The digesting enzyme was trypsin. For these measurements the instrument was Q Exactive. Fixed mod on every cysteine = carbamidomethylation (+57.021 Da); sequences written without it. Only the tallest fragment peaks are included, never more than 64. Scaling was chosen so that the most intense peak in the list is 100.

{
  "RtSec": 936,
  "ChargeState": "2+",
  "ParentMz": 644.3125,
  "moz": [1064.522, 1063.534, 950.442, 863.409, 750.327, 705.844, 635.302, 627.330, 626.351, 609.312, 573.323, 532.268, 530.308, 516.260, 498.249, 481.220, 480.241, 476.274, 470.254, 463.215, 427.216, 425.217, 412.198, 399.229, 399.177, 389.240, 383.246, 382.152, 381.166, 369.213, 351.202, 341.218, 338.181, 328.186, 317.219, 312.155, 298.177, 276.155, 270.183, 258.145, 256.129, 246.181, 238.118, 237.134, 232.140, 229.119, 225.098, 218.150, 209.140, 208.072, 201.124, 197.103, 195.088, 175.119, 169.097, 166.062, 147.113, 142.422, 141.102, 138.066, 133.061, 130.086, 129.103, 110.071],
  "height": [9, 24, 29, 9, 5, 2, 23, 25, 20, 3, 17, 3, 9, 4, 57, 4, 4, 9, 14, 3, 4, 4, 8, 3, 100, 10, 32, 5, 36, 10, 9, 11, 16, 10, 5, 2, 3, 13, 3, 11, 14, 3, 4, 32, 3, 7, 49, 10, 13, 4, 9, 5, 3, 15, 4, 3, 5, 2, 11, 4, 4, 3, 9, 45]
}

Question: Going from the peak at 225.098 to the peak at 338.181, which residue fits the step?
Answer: A difference of 113.083 is observed; it matches leucine or isoleucine (L/I), residue mass 113.084.

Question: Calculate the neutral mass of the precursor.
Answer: Using (m/z − 1.00728) × 2, the mass is 1286.610 Da.

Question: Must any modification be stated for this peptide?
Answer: No modifications to list.

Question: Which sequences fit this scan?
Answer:
* SHLSIDHDAHR: 99%

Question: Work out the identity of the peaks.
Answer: 110.071 Imm-H; 175.119 y_1; 197.103 a_2; 225.098 b_2; 338.181 b_3; 425.217 b_4; 481.220 y_4-NH3; 498.249 y_4; 532.268 y_9 2+; 635.302 y_5; 750.327 y_6; 863.409 y_7; 950.442 y_8; 1063.534 y_9

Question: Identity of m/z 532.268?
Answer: The ion at m/z 532.268 is y_9 2+, corresponding to the last 9 residues (LSIDHDAHR), charge 2+.

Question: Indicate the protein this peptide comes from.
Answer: DNA-binding response regulator (resD, A0A0D7XQF7), residues 143 to 153.

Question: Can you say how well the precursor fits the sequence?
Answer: Taking 644.3131 as the calculated m/z, the error equals -0.9 ppm.